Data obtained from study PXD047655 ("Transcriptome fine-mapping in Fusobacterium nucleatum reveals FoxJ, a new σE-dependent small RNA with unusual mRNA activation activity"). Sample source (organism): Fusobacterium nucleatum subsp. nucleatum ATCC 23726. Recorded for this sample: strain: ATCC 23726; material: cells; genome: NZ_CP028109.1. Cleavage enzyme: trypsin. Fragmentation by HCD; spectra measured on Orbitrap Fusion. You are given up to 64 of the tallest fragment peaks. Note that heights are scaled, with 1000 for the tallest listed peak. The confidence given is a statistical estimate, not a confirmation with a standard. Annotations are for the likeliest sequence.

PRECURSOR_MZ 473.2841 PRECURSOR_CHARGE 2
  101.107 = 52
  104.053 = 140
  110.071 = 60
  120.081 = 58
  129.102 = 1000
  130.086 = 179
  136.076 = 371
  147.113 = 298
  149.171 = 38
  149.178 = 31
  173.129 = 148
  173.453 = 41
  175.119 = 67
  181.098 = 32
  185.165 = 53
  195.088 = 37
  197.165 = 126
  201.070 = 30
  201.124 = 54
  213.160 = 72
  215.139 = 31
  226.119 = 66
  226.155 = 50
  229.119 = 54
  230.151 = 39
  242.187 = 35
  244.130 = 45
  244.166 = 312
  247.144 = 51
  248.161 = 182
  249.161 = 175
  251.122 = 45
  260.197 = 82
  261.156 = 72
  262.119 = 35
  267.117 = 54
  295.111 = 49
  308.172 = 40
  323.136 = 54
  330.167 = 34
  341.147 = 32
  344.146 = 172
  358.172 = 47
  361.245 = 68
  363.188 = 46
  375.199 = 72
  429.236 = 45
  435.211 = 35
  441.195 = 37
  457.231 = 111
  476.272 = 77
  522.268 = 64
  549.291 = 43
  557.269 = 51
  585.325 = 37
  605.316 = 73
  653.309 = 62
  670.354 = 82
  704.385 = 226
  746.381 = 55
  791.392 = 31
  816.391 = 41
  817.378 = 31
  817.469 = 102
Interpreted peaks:
mz,ion
147.113,y1 +K
248.161,y2 +T
361.245,y3 +I
476.272,y4 +D
605.316,y5 +E
704.385,y6 +V
817.469,y7 +I
242.187,b2 +KI
585.325,b5 +VED
129.102,y1-H2O
130.086,y1-NH3
230.151,y2-H2O
101.107,a1
330.167,int DIT
344.146,int VED
457.231,int IVED
Assignment: KIVEDITK (0.99)
Theoretical neutral mass: 944.5542 Da
Precursor error: -0.6 ppm
Matched intensity: 44%
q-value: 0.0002
From protein: Uncharacterized protein (HMPREF0397_1798, D5RF13)
Location: 343-350
Measured neutral mass: 944.554 Da